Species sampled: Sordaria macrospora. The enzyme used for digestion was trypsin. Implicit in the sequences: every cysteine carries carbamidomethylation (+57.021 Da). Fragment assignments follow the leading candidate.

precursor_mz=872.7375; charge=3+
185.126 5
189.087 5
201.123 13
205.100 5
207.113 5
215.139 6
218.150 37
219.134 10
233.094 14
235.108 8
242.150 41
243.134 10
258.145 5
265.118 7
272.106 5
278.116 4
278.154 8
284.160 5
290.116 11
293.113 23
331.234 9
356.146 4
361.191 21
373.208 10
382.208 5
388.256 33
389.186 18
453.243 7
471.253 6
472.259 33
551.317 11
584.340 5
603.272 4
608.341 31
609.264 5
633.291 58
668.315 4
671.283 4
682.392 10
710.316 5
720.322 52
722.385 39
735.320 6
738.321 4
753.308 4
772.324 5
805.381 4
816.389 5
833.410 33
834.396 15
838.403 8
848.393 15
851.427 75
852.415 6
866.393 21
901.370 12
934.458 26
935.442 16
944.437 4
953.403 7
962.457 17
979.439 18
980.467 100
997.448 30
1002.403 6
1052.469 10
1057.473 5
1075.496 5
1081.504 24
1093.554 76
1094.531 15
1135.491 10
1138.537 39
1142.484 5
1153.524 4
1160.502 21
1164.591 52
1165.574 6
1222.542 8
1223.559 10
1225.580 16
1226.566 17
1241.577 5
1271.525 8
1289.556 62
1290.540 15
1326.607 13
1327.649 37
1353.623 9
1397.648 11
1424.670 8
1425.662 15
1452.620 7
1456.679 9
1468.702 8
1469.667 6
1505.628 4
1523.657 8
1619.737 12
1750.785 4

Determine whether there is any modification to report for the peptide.
The answer is no.

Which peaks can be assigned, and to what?
201.123 [y2-NH3+], 205.100 [a2+], 207.113 [int. YA-CO], 215.139 [int. LE-CO], 218.150 [y2+], 233.094 [b2+], 235.108 [int. YA], 242.150 [int. GIA], 243.134 [int. LE], 258.145 [int. TGV], 265.118 [int. YE-CO], 272.106 [b3-H2O+], 278.116 [int. GYG], 290.116 [b3+], 293.113 [int. YE], 331.234 [y3+], 361.191 [a4+], 388.256 [y4+], 389.186 [b4+], 551.317 [y5+], 608.341 [y6+], 722.385 [y7+], 735.320 [b8-H2O+], 833.410 [y8-H2O+], 834.396 [y8-NH3+], 848.393 [b9-H2O+], 851.427 [y8+], 962.457 [y9-H2O+], 979.439 [b10-H2O+], 980.467 [y9+], 997.448 [b10+], 1093.554 [y10+], 1160.502 [b11+], 1164.591 [y11+], 1289.556 [b12+], 1327.649 [y12+], 1452.620 [b13+], 1523.657 [b14+], 1750.785 [y15+]

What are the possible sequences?
MTGVYSGGLMYEYALEENGYGIAK
Confidence: confident, 99%

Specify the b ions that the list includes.
b2, b3, b4, b10, b11, b12, b13 and b14.